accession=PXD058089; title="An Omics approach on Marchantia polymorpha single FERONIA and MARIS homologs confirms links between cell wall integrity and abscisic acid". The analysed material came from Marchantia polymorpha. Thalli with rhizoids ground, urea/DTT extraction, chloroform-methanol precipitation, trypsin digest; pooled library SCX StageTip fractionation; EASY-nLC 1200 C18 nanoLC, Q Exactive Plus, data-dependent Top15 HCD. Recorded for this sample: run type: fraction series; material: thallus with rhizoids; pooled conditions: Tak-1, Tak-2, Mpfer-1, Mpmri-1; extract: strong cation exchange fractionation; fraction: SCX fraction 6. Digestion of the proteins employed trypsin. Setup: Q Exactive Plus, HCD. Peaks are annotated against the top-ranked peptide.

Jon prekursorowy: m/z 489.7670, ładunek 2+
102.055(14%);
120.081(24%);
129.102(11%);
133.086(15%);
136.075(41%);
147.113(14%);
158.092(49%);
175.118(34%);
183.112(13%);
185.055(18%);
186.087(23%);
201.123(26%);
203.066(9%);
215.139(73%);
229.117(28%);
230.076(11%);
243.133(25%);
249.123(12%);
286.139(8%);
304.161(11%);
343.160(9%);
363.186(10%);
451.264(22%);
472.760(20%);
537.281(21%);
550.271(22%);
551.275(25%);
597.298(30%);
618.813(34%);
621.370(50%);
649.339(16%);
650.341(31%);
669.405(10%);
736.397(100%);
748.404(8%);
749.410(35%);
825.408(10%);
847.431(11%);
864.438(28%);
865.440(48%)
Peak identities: {"y1": 175.118, "y3": 451.264, "y5": 621.370, "y6": 736.397, "y7": 865.440, "b2": 243.133, "y1-NH3": 158.092, "y7-H2O": 847.431, "a2": 215.139, "internal N(+0.98)GI": 286.139, "imm(E)": 102.055, "imm(Y)": 136.075}
First choice: LEN(+0.98)GIYLR - secure
Modified residues: deamidation on N3
Precursor error: +1.3 ppm
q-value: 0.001
Protein: Plastid lipid-associated protein/fibrillin conserved domain-containing protein (AXG93_3256s1030, A0A176VIU2)
Position in protein: 176-183
Organism: Marchantia polymorpha
Precursor neutral mass: 977.519 Da
Order taken from the database: G4-I5, Y6-L7